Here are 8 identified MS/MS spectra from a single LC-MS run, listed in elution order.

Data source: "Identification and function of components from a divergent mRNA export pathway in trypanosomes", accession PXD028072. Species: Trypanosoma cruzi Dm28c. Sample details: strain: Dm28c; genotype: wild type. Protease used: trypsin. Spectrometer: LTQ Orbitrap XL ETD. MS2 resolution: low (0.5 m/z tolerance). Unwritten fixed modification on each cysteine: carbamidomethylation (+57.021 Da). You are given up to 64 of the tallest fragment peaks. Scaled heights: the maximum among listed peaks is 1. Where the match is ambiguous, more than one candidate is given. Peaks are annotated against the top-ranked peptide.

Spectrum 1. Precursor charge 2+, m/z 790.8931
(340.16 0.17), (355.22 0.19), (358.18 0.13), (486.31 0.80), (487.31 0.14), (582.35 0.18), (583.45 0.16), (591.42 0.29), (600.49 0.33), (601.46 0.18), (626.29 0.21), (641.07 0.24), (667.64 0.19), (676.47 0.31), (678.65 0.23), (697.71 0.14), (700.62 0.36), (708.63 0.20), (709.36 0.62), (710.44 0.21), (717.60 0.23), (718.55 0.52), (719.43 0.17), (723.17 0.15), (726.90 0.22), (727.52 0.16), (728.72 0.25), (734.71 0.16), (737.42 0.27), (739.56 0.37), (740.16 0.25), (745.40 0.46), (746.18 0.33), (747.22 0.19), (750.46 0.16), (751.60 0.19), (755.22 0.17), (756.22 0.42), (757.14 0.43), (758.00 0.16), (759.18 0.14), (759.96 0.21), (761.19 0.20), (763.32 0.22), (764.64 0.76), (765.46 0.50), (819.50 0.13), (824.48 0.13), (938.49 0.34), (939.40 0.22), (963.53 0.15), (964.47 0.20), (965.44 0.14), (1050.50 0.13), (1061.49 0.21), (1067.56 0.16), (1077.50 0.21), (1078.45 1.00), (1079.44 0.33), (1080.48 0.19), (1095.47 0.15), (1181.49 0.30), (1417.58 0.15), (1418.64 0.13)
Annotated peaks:
- 486.31: y4
- 600.49: y5 +N
- 737.42: y6 +H
- 824.48: y7 +S
- 938.49: y8 +N
- 1067.56: y9 +E
- 1181.49: y10 +N
- 591.42: y10(2+)
- 641.07: y11(2+) +V
- 676.47: y12(2+) +A
- 726.90: y13(2+) +T
- 1095.47: b10
- 582.35: y5-H2O
- 1050.50: y9-NH3
- 626.29: b6-NH3
- 963.53: b9-H2O
- 964.47: b9-NH3
- 1077.50: b10-H2O
- 1078.45: b10-NH3
- 1417.58: b13-NH3
- 487.31: y4 13C
- 939.40: y8 13C
- 965.44: b9-NH3 13C
- 1079.44: b10-NH3 13C
- 1418.64: b13-NH3 13C
Best candidate: QTAVNENSHNPNKK
Conf.: 0.99
Monoisotopic mass: 1579.7703 Da
Order not shown by the fragments: P11-K14

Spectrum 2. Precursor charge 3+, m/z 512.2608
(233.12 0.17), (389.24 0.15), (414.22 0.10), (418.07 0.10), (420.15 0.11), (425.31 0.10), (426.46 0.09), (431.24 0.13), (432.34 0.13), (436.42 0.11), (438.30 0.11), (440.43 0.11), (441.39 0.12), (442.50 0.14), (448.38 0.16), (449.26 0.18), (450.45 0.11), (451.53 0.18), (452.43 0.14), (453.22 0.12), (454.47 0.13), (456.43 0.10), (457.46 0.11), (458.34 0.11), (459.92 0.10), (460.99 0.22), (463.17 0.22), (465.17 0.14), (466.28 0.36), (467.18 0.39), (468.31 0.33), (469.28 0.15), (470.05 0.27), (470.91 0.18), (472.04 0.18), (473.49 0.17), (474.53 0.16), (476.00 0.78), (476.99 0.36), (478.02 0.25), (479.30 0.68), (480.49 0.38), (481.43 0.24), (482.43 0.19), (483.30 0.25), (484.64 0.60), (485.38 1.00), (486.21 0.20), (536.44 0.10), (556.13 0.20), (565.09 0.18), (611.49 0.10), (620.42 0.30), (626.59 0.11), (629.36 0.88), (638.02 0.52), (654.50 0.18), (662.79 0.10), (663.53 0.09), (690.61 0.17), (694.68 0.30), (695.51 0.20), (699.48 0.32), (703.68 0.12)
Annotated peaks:
- 536.44: y4
- 638.02: y10(2+)
- 436.42: b7(2+)
- 233.12: a2
- 389.24: y3 or b3
- 694.68: y11(2+) or b11(2+)
Best candidate: M[Oxidation]IQEHTDKFNKK
Conf.: 0.90
Monoisotopic mass: 1533.7610 Da
Order not shown by the fragments: M1-I2, Q3-D7, F9-K12

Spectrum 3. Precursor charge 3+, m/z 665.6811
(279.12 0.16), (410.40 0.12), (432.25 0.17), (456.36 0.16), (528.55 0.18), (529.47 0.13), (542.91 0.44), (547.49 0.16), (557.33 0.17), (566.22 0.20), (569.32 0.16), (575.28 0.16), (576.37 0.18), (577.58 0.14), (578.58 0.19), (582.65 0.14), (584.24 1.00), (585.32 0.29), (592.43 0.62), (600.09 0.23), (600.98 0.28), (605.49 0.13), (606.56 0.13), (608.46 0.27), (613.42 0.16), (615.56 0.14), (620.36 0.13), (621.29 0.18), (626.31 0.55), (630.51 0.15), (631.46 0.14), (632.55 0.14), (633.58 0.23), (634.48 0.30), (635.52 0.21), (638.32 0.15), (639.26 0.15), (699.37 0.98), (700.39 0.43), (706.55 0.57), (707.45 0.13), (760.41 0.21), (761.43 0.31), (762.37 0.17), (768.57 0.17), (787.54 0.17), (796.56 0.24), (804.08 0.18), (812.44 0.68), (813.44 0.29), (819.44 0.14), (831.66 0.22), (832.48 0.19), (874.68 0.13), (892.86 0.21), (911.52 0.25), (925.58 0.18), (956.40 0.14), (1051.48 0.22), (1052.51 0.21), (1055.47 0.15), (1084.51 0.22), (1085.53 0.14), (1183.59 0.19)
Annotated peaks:
- 584.24: y6
- 699.37: y7 +D
- 812.44: y8 +I
- 911.52: y9 +V
- 456.36: y9(2+)
- 626.31: b6
- 1084.51: b10
- 542.91: b10(2+)
- 1183.59: b11 +V
- 592.43: b11(2+)
- 706.55: b13(2+) +ID
- 796.56: b15-H2O(2+)
- 585.32: y6 13C
- 700.39: y7 13C
- 813.44: y8 13C
- 1085.53: b10 13C
Best candidate: KPADITDEDVVIDPTPAAK
Conf.: 0.90
Monoisotopic mass: 1994.0208 Da
Order not shown by the fragments: K1-T6, D7-V10, P14-K19

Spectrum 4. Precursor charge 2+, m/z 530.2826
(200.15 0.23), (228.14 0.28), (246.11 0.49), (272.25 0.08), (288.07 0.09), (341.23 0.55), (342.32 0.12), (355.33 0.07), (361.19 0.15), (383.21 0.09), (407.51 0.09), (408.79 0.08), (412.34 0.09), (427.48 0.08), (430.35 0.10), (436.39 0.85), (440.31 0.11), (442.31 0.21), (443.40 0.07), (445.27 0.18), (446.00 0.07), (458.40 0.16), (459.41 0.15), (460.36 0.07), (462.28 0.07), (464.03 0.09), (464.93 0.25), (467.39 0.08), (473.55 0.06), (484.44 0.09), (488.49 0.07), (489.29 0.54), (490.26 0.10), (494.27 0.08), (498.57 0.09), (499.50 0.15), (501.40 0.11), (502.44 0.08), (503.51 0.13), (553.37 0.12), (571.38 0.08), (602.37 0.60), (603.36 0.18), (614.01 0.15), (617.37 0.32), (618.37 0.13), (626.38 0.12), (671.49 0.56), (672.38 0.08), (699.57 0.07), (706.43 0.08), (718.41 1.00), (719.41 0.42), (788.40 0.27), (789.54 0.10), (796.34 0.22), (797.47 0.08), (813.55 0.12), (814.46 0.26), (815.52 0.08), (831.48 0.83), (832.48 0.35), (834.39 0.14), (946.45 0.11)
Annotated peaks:
- 246.11: y2 +AR
- 361.19: y3 +D
- 489.29: y4 +Q
- 602.37: y5 +L
- 788.40: y6 +W
- 445.27: y7(2+) +T
- 946.45: y8 +G
- 272.25: b3 +IGT
- 458.40: b4 +W
- 571.38: b5 +L
- 699.57: b6 +Q
- 814.46: b7 +D
- 228.14: y2-H2O
- 440.31: b4-H2O
- 553.37: b5-H2O
- 796.34: b7-H2O
- 490.26: y4 13C
- 603.36: y5 13C
- 789.54: y6 13C
- 815.52: b7 13C
Best candidate: IGTWLQDAR
Conf.: 0.99
Monoisotopic mass: 1058.5509 Da
Order not shown by the fragments: A8-R9

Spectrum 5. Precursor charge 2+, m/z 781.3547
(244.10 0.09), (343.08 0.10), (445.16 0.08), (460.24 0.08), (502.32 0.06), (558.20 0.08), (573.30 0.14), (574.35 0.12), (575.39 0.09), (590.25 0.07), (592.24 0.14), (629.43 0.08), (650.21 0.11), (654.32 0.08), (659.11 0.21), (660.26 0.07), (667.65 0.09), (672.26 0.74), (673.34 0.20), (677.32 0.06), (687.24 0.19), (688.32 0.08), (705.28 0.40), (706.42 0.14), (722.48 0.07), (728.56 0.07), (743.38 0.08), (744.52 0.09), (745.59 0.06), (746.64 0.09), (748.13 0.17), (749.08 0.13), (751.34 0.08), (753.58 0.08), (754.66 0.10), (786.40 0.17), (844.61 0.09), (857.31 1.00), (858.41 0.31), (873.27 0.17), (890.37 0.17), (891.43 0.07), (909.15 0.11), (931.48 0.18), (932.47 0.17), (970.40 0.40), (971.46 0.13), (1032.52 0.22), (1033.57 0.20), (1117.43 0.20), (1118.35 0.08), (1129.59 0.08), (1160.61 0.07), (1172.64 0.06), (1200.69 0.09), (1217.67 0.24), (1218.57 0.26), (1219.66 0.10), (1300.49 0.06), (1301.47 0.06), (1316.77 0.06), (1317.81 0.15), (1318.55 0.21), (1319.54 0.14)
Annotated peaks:
- 244.10: y2 +PK
- 460.24: y4 +SE
- 672.26: y6 +PD
- 786.40: y7 +N
- 857.31: y8 +A
- 970.40: y9 +L
- 1117.43: y10 +F
- 445.16: b4
- 592.24: b5 +F
- 705.28: b6 +L
- 890.37: b8 +AN
- 1318.55: b12
- 558.20: y5-NH3
- 654.32: y6-H2O
- 687.24: b6-H2O
- 873.27: b8-NH3
- 1300.49: b12-H2O
- 1301.47: b12-NH3
- 677.32: a6
- 673.34: y6 13C
- 688.32: b6-H2O 13C
- 706.42: b6 13C
- 858.41: y8 13C
- 891.43: b8 13C
- 971.46: y9 13C
- 1118.35: y10 13C
- 1319.54: b12 13C
Best candidate: DAEEFLANPDSEPK
Conf.: 0.99
Monoisotopic mass: 1560.6944 Da
Order not shown by the fragments: D1-E4, P9-D10, S11-E12, P13-K14

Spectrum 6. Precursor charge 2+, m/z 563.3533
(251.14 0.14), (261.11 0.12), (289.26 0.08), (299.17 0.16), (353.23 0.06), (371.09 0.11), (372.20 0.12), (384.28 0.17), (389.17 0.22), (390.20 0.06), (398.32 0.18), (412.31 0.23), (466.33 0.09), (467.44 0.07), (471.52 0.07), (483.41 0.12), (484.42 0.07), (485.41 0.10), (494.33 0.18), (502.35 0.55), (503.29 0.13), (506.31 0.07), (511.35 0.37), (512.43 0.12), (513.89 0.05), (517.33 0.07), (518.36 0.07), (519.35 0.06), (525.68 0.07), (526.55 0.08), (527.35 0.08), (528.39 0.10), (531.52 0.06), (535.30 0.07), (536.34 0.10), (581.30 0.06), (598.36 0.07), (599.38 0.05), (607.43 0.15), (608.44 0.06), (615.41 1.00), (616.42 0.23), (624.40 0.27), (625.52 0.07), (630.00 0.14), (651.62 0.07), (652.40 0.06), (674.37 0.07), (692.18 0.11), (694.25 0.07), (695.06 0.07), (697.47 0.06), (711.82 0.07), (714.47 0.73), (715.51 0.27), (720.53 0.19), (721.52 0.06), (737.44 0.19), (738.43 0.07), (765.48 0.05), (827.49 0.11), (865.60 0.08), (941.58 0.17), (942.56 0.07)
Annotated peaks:
- 261.11: y2 +NK
- 389.17: y3 +Q
- 502.35: y4 +L
- 615.41: y5 +I
- 714.47: y6 +V
- 827.49: y7 +L
- 941.58: y8 +N
- 299.17: b3 +LAN
- 412.31: b4 +L
- 511.35: b5 +V
- 624.40: b6 +I
- 737.44: b7 +L
- 865.60: b8 +Q
- 372.20: y3-NH3
- 598.36: y5-NH3
- 697.47: y6-NH3
- 494.33: b5-NH3
- 607.43: b6-NH3
- 720.53: b7-NH3
- 384.28: a4
- 390.20: y3 13C
- 503.29: y4 13C
- 512.43: b5 13C
- 608.44: b6-NH3 13C
- 616.42: y5 13C
- 625.52: b6 13C
- 715.51: y6 13C
- 721.52: b7-NH3 13C
- 738.43: b7 13C
- 942.56: y8 13C
Best candidate: LANLVILQNK
Conf.: 0.99
Monoisotopic mass: 1124.6917 Da
Order not shown by the fragments: L1-A2, N9-K10

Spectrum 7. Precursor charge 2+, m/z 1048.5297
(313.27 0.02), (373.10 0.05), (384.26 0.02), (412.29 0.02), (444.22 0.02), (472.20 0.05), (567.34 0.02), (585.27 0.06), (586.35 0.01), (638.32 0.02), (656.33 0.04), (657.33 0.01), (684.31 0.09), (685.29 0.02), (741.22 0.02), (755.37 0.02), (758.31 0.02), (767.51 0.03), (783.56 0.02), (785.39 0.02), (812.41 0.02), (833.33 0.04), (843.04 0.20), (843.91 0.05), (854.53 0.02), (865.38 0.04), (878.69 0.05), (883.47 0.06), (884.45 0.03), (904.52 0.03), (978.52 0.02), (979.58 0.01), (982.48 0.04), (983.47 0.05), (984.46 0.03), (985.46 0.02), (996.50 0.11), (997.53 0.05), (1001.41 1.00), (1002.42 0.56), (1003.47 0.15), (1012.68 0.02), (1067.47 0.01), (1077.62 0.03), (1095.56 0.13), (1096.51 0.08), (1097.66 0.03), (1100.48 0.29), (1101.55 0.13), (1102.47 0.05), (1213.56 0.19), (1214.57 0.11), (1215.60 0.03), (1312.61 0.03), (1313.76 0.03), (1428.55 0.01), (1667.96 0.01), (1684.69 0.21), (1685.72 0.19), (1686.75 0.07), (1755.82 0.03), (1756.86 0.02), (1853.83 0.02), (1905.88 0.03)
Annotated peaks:
- 373.10: y3 +EPK
- 833.33: y8
- 904.52: y9 +A
- 1001.41: y10 +P
- 1100.48: y11 +V
- 1213.56: y12 +I
- 1312.61: y13 +V
- 1684.69: y16 +PCD
- 843.04: y16(2+)
- 1755.82: y17 +A
- 883.47: b9
- 996.50: b10 +I
- 1095.56: b11 +V
- 758.31: y7-H2O
- 983.47: y10-H2O
- 865.38: b9-H2O
- 1077.62: b11-H2O
- 313.27: a4
- 884.45: b9 13C
- 997.53: b10 13C
- 1002.42: y10 13C
- 1096.51: b11 13C
- 1101.55: y11 13C
- 1214.57: y12 13C
- 1313.76: y13 13C
- 1685.72: y16 13C
- 1756.86: y17 13C
Best candidate: VGAIAPCDVIVPAGNTGMEPK
Conf.: 0.90
Monoisotopic mass: 2095.0442 Da
Order not shown by the fragments: V1-I4, P6-D8, G14-M18, E19-K21

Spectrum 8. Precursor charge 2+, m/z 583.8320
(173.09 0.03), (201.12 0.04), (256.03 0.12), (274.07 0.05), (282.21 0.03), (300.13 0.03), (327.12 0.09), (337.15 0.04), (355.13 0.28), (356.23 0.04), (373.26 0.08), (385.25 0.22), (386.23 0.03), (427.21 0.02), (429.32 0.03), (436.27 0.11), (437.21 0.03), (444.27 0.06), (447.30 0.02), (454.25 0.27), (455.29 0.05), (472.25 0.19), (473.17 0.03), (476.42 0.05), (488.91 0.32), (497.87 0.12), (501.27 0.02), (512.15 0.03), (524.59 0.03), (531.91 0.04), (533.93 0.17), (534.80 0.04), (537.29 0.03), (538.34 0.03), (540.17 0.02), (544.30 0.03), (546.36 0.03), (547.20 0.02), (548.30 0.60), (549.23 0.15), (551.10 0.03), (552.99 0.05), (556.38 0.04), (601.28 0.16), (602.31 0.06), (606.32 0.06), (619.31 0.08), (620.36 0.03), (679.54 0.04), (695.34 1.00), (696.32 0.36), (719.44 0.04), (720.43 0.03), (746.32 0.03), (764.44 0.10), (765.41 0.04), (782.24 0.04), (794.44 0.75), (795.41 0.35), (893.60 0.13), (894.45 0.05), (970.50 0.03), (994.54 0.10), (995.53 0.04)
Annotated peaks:
- 385.25: y3 +PLR
- 548.30: y4 +Y
- 695.34: y5 +F
- 794.44: y6 +V
- 893.60: y7 +V
- 447.30: y7(2+)
- 994.54: y8 +T
- 497.87: y8(2+)
- 173.09: b2 +TA
- 274.07: b3 +T
- 373.26: b4 +V
- 472.25: b5 +V
- 619.31: b6 +F
- 488.91: y8-H2O(2+)
- 256.03: b3-H2O
- 355.13: b4-H2O
- 454.25: b5-H2O
- 601.28: b6-H2O
- 764.44: b7-H2O
- 444.27: a5
- 356.23: b4-H2O 13C
- 386.23: y3 13C
- 455.29: b5-H2O 13C
- 473.17: b5 13C
- 549.23: y4 13C
- 602.31: b6-H2O 13C
- 620.36: b6 13C
- 696.32: y5 13C
- 765.41: b7-H2O 13C
- 795.41: y6 13C
- 894.45: y7 13C
- 995.53: y8 13C
Best candidate: TATVVFYPLR
Conf.: 0.99
Monoisotopic mass: 1165.6495 Da
Order not shown by the fragments: T1-A2, P8-R10